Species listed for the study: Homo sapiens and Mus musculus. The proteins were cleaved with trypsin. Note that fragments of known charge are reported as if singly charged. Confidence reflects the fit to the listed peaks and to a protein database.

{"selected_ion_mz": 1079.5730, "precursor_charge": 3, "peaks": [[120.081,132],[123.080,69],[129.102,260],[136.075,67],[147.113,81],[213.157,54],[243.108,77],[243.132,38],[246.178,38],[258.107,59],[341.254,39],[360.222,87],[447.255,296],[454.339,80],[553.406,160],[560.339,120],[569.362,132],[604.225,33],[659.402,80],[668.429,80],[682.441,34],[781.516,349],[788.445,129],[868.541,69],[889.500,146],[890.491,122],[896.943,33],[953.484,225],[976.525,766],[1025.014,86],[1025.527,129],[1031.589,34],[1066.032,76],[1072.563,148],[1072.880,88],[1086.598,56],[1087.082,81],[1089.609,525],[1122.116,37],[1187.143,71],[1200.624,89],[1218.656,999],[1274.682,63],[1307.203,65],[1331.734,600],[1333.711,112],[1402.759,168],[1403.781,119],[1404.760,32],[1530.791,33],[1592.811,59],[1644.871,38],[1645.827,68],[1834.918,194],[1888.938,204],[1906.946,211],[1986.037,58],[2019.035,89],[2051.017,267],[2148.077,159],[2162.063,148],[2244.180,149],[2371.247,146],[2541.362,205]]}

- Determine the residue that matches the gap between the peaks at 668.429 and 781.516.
  The distance between the peaks is 113.087, which fits the residue mass of leucine or isoleucine (L/I), 113.084.

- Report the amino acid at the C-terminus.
  Lysine (K)

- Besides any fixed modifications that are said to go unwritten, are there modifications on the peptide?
  No, none to report.

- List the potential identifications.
  VLKLVDISYGGENGFNQAIELSTEVLSNVK
Match confidence: confident

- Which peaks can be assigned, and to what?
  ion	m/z
immonium F	120.081
y1-H2O+	129.102
immonium Y	136.075
y1+	147.113
b2+	213.157
int(NQ)	243.108
int(IE)	243.132
y2+	246.178
b3+	341.254
y3+	360.222
y4+	447.255
b4+	454.339
b5+	553.406
y5+	560.339
y6+	659.402
b6+	668.429
b7+	781.516
y7+	788.445
b8+	868.541
y8+	889.500
b18++	953.484
y9+	976.525
b9+	1031.589
b20-NH3++	1066.032
y10-NH3+	1072.563
y10+	1089.609
y11-H2O+	1200.624
y11+	1218.656
b12+	1274.682
y12+	1331.734
y13+	1402.759
b15+	1592.811
y15+	1644.871
b17+	1834.918
b18-NH3+	1888.938
b19+	2019.035
b20+	2148.077
b21-NH3+	2244.180

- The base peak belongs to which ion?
  Identity of m/z 1218.656: y11+ - the last 11 residues (ELSTEVLSNVK), charge 1+.

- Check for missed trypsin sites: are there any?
  Missed cleavages: 1; C-terminal to K3.

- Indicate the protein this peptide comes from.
  Eukaryotic peptide chain release factor subunit 1 (ETF1, P62495, Homo sapiens), residues 250 to 279 (not unique: other genes encoding it, 1).